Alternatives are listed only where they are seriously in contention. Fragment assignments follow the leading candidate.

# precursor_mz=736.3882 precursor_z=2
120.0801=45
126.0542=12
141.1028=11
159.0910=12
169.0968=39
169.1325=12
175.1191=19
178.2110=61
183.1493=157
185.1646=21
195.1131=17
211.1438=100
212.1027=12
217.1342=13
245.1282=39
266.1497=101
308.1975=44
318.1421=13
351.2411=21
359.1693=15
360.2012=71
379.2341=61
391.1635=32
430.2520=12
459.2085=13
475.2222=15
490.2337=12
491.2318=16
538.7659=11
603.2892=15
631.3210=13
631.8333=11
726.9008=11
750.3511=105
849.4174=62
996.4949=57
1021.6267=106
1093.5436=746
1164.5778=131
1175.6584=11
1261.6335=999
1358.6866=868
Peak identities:
175.12,y1
360.20,y3
475.22,y4
603.29,y5
750.35,y6
849.42,y7
996.49,y8
1093.54,y9
1164.58,y10
1261.63,y11
631.32,y11++
1358.69,y12
211.14,b2
308.20,b3
379.23,b4
490.23,y8-NH3++
538.77,y9-NH3++
183.15,a2
351.24,a4
141.10,internal PA-CO
169.10,internal PA
195.11,internal PP
217.13,internal PF-CO
245.13,internal PF
266.15,internal PPA
391.16,internal FQD
120.08,imm F
Proposed peptide: LPPAPFVFQDNAR, probability 99%
Modified residues: none | Elemental formula: C69H102N18O18 | Calculated monoisotopic mass: 1470.7619 Da | Precursor mass error: -0.1 ppm | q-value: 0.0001 | From protein: Uncharacterized protein LOC113508942 isoform X1 (LOC113508942, A0A7E5X5Q3)

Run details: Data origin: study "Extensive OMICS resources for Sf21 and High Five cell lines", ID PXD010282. Species in the dataset: Spodoptera frugiperda and Trichoplusia ni. Proteins were digested with trypsin. Note that fragments of known charge are reported as if singly charged.